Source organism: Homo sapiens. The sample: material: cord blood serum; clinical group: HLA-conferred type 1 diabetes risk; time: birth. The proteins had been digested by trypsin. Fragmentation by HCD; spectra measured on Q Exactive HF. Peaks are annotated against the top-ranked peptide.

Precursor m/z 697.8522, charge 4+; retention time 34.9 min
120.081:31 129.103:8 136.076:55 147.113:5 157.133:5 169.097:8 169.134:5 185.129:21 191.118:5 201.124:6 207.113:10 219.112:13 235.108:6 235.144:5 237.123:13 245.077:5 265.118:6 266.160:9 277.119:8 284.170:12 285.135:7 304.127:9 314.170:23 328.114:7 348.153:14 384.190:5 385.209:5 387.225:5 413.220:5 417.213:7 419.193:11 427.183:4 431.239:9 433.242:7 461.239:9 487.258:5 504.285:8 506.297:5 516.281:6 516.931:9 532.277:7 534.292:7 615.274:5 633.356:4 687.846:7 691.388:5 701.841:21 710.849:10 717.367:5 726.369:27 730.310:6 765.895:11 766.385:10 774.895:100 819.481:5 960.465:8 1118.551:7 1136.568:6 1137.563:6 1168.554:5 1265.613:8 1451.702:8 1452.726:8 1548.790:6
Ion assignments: {"147.113": "y1", "284.170": "y2", "431.239": "y3", "691.388": "y5", "819.481": "y6", "1136.568": "y9", "726.369": "y12++", "1548.790": "y13", "774.895": "y13++", "516.931": "y13+++", "235.108": "b2", "534.292": "b5", "633.356": "b6", "129.103": "y1-H2O", "266.160": "y2-H2O", "1118.551": "y9-H2O", "1265.613": "y10-H2O", "717.367": "y12-H2O++", "765.895": "y13-H2O++", "766.385": "y13-NH3++", "304.127": "b3-H2O", "417.213": "b4-H2O", "516.281": "b5-H2O", "960.465": "b9-H2O", "207.113": "a2", "506.297": "a5", "169.097": "internal PA", "191.118": "internal AF-CO", "201.124": "internal SL", "219.112": "internal AF", "237.123": "internal TY-CO", "245.077": "internal DE", "265.118": "internal TY", "285.135": "internal FH", "314.170": "internal VVD", "387.225": "internal SSLV", "413.220": "internal PPAF", "461.239": "internal TYVP", "615.274": "internal PPAFSD", "120.081": "imm. F", "136.076": "imm. Y", "1137.563": "y9 13C"}
Peptide call: FSSLVVDETYVPPAFSDDKFIFHK (fairly confident, 90%)
Mass error: +0.0 ppm
Backbone bonds with an ion: 11 of 23
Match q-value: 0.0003
Observed mass: 2787.380 Da
Specificity: one end was not made by the enzyme
Stretches of unproven order: F1-S2, S3-V5, D7-V11, P13-F15, S16-D18, F20-I21